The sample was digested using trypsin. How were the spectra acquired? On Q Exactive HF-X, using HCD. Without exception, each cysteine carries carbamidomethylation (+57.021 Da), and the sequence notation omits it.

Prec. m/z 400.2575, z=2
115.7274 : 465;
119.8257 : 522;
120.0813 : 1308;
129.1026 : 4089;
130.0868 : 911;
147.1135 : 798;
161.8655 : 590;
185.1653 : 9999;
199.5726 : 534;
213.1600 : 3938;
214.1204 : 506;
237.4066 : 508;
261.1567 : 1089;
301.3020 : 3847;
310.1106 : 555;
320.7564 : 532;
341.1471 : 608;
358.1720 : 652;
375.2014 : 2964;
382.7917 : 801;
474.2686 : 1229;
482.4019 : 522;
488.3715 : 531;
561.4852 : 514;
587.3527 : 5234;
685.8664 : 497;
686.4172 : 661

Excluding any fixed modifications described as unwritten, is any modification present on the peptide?
No.

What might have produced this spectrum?
LVLVNNK
Match probability: 99%

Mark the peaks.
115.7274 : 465 none;
119.8257 : 522 none;
120.0813 : 1308 none;
129.1026 : 4089 y1-H2O;
130.0868 : 911 y1-NH3;
147.1135 : 798 y1;
161.8655 : 590 none;
185.1653 : 9999 a2;
199.5726 : 534 none;
213.1600 : 3938 b2;
214.1204 : 506 int VN;
237.4066 : 508 none;
261.1567 : 1089 y2;
301.3020 : 3847 none;
310.1106 : 555 none;
320.7564 : 532 none;
341.1471 : 608 none;
358.1720 : 652 y3-NH3;
375.2014 : 2964 y3;
382.7917 : 801 none;
474.2686 : 1229 y4;
482.4019 : 522 none;
488.3715 : 531 none;
561.4852 : 514 none;
587.3527 : 5234 y5;
685.8664 : 497 none;
686.4172 : 661 y6

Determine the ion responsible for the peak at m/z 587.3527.
m/z 587.3527: y5, the last 5 residues (LVNNK), charge 1+.

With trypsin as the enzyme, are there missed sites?
Missed cleavages: none.

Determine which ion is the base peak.
The ion a2 gives the peak at m/z 185.1653; it corresponds to the first 2 residues (LV), charge 1+, minus CO.

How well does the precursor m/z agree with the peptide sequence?
Error +5.1 ppm vs. calculated m/z 400.2554.